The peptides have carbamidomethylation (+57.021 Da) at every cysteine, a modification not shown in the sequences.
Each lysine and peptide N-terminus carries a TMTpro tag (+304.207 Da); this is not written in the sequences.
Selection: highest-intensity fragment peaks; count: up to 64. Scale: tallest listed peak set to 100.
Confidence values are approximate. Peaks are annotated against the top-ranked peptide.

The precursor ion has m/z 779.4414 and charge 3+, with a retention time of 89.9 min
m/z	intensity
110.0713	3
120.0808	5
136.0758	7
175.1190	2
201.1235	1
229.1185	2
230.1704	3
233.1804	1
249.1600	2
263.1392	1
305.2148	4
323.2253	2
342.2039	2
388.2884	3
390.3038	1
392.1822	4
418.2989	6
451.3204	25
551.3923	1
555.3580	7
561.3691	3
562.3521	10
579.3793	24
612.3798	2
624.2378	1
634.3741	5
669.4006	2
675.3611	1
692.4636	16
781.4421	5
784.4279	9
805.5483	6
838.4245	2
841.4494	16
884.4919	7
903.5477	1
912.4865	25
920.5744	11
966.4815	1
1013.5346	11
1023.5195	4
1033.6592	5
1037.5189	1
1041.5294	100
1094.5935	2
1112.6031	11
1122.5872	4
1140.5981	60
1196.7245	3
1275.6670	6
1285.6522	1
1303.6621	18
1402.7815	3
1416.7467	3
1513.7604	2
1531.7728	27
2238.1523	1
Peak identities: 110.0713 immonium H, 136.0758 immonium Y, 201.1235 internal EV-CO, 229.1185 internal EV, 263.1392 internal VY, 305.2148 intact tag, 342.2039 internal IDL, 390.3038 a1, 392.1822 internal EVY, 418.2989 b1, 451.3204 y1, 555.3580 b2, 561.3691 y2-H2O, 562.3521 y2-NH3, 579.3793 y2, 612.3798 b3, 669.4006 b4, 692.4636 y3, 784.4279 b5, 805.5483 y4, 841.4494 b6, 884.4919 a7, 903.5477 y5-NH3, 912.4865 b7, 920.5744 y5, 1013.5346 a8, 1023.5195 b8-H2O, 1033.6592 y6, 1041.5294 b8, 1112.6031 a9, 1122.5872 b9-H2O, 1140.5981 b9, 1196.7245 y7, 1275.6670 a10, 1285.6522 b10-H2O, 1303.6621 b10, 1416.7467 b11, 1513.7604 b12-H2O, 1531.7728 b12
Proposed sequence: IHGGDGAEVYIDLLQK
Conf.: 99%
Could also be: none
PTMs: only the fixed ones
Chemical formula: C93[13C]14H172N22[15N]4O31
Bonds covered: 15 of 15
Precursor neutral mass: 2335.302 Da
Order not fixed by the main ion series: none

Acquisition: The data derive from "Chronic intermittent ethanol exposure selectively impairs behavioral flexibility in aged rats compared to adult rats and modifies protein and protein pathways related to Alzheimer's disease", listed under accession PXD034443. Taxonomy: Rattus norvegicus. Experimental condition: material: hippocampus; time: young adult (8 weeks old at start); tmt mix: ethanol gavage and water gavage rats; fraction: 3. Cleaved with trypsin. The peptides were measured on Q Exactive HF.